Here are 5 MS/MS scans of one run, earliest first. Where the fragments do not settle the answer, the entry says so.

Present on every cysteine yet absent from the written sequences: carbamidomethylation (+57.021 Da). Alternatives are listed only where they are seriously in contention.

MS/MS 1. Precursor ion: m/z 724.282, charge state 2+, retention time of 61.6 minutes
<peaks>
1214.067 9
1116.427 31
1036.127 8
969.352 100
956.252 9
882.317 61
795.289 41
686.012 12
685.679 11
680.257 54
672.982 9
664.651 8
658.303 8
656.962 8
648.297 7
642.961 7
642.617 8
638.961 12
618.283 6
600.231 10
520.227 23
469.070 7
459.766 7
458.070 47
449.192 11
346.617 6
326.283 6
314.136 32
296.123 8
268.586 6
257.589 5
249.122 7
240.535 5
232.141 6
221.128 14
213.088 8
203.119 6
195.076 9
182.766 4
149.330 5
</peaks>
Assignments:
m/z 232.141: y2
m/z 449.192: y4
m/z 520.227: y5
m/z 680.257: y6
m/z 795.289: y7
m/z 882.317: y8
m/z 969.352: y9
m/z 1116.427: y10
m/z 600.231: y11-H2O++
m/z 213.088: b2-H2O
m/z 314.136: b3-H2O
m/z 221.128: internal-TF-CO
m/z 249.122: internal-TF
What it could be: {"ETTFSSN(+0.98)CAGCGR": "near certain, 99%"}

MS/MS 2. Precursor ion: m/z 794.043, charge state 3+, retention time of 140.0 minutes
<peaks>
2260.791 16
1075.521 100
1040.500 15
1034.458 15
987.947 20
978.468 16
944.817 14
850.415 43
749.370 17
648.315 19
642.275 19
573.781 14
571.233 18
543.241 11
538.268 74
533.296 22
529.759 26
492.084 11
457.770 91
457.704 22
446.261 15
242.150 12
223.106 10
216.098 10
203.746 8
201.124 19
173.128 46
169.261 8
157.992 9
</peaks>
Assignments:
m/z 446.261: y4
m/z 533.296: y5
m/z 648.315: y6
m/z 749.370: y7
m/z 850.415: y8
m/z 978.468: y9
m/z 1075.521: y10
m/z 538.268: y10++
m/z 573.781: y11++
m/z 201.124: b2
m/z 529.759: y10-NH3++
m/z 173.128: a2
m/z 216.098: internal-SQ
m/z 543.241: internal-PQTTD
m/z 571.233: internal-PSGEAE
What it could be: {"SLFTSQPSGEAEAPQTTDSPTTK": "very likely, 90%"}

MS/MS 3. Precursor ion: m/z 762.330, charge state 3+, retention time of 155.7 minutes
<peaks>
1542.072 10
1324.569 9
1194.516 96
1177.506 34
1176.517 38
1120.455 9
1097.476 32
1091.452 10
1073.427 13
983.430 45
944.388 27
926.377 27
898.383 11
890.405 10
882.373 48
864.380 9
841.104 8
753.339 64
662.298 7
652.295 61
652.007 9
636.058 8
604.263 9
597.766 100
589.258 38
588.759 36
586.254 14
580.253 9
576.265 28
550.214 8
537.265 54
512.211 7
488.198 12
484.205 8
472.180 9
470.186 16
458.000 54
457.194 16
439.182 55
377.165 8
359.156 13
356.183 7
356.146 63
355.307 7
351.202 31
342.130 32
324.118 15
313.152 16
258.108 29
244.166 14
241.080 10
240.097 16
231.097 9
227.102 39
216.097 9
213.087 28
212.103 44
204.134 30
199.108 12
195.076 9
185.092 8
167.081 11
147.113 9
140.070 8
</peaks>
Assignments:
m/z 147.113: y1
m/z 204.134: y2
m/z 351.202: y3
m/z 537.265: y5
m/z 652.295: y6
m/z 753.339: y7
m/z 983.430: y9
m/z 1097.476: y10
m/z 1194.516: y11
m/z 597.766: y11++
m/z 231.097: b2
m/z 488.198: b4
m/z 944.388: b8
m/z 1091.452: b9
m/z 1176.517: y11-H2O
m/z 1177.506: y11-NH3
m/z 588.759: y11-H2O++
m/z 589.258: y11-NH3++
m/z 1324.569: y12-NH3
m/z 662.298: y12-H2O++
m/z 213.087: b2-H2O
m/z 342.130: b3-H2O
m/z 470.186: b4-H2O
m/z 926.377: b8-H2O
m/z 199.108: internal-PE-CO
m/z 212.103: internal-PN
m/z 216.097: internal-NT
m/z 227.102: internal-PE
m/z 240.097: internal-EQ-H2O
m/z 258.108: internal-EQ
m/z 313.152: internal-PNT
m/z 356.146: internal-PEE
m/z 359.156: internal-TEQ
m/z 457.194: internal-PEET
m/z 484.205: internal-EQPE
m/z 604.263: internal-PEETF
What it could be: {"ETEQPEETFPNTETN(+0.98)GEFGK": "near certain, 99%"}

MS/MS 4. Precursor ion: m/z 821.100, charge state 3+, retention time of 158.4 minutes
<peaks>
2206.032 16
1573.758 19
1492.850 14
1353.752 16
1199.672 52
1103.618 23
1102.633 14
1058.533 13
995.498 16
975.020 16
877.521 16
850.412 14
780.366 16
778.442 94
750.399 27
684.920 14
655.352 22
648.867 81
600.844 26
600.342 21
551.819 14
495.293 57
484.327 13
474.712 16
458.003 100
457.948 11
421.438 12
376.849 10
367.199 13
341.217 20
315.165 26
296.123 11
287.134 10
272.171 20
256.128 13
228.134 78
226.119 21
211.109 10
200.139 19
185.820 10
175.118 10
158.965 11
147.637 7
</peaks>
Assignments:
m/z 341.217: y3
m/z 495.293: y5
m/z 778.442: y8
m/z 877.521: y9
m/z 1102.633: y11
m/z 551.819: y11++
m/z 1199.672: y12
m/z 600.342: y12++
m/z 648.867: y13++
m/z 1353.752: y14
m/z 228.134: b2
m/z 315.165: b3
m/z 211.109: b2-NH3
m/z 200.139: a2
m/z 226.119: internal-PQ
m/z 256.128: internal-PAS
m/z 367.199: internal-PTPA
m/z 600.844: y12++ isotope
What it could be: {"NLSPTPASPNQGPPPQVPVSPGPPK with an M+1 precursor": "likely, 70%", "NLSPTPASPN(+0.98)QGPPPQVPVSPGPPK": "long shot, 10%", "NLSPTPASPNQ(+0.98)GPPPQVPVSPGPPK": "long shot, 5%"}

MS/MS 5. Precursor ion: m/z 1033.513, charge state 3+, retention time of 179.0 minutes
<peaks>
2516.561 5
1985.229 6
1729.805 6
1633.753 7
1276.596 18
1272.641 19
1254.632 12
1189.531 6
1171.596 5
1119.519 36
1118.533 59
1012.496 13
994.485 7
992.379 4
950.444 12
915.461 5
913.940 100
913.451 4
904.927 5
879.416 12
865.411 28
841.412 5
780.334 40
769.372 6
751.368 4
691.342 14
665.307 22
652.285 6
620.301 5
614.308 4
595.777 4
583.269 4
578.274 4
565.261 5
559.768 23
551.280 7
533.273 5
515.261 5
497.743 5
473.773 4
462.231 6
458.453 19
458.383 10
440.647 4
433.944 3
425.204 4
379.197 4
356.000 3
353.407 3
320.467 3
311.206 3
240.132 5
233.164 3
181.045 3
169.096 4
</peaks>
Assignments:
m/z 578.274: y6
m/z 665.307: y7
m/z 780.334: y8
m/z 950.444: y10
m/z 1118.533: y12
m/z 559.768: y12++
m/z 1276.596: y14
m/z 1729.805: y19
m/z 865.411: y19++
m/z 913.940: y20++
m/z 1171.596: b12
m/z 1272.641: b13
m/z 904.927: y20-H2O++
m/z 1254.632: b13-H2O
m/z 233.164: a2
m/z 169.096: internal-AP
m/z 240.132: internal-APA
m/z 379.197: internal-PPPS
m/z 425.204: internal-PPET
m/z 551.280: internal-PPPSTA
m/z 583.269: internal-PPETSA
What it could be: {"IFPPETSASVAATPPPSTASAPAAVN(+0.98)SSASADK": "very likely, 90%"}

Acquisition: Source organism: Homo sapiens. Sample details: strain: U2OS; material: whole cell lysate; method: SILAC (light vs heavy arginine), Q Exactive Top10 DDA. The peptides come from proteins digested with trypsin. Fragmentation = HCD.